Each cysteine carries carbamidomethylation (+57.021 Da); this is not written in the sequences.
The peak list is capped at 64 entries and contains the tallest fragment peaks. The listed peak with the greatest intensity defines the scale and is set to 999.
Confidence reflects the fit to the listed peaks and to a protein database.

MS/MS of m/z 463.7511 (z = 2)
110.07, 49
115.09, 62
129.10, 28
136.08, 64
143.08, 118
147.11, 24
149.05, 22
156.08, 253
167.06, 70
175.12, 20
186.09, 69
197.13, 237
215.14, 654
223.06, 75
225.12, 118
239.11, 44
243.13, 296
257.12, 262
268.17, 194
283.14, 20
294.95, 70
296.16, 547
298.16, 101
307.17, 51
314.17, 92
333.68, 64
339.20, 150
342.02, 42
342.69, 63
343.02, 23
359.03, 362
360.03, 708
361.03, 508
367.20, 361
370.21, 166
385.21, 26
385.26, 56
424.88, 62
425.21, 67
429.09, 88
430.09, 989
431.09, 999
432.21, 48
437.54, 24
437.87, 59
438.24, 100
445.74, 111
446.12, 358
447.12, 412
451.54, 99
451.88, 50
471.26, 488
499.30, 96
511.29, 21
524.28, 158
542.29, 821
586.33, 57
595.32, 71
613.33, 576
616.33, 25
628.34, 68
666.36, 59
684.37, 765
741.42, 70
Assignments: 156.08: y1, 257.12: y2, 370.21: y3, 471.26: y4, 542.29: y5, 613.33: y6, 307.17: y6^2+, 684.37: y7, 342.69: y7^2+, 243.13: b2, 314.17: b3, 385.21: b4, 239.11: y2-H2O, 524.28: y5-H2O, 595.32: y6-H2O, 298.16: y6-H2O^2+, 666.36: y7-H2O, 333.68: y7-H2O^2+, 225.12: b2-H2O, 296.16: b3-H2O, 367.20: b4-H2O, 438.24: b5-H2O, 215.14: a2, 115.09: int(AA-CO), 143.08: int(AA), 110.07: H immonium
Peptide matches:
1. ELAAATLTH [0.99]
Modifications: none
Calculated monoisotopic mass: 925.4869 Da
Error: +0.8 ppm
Share of listed intensity explained: 50%
Cleavages seen: 7 of 8
Organism: Homo sapiens
Order taken from the database: E1-L2

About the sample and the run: Sampled organism(s): Homo sapiens. Ions fragmented via HCD.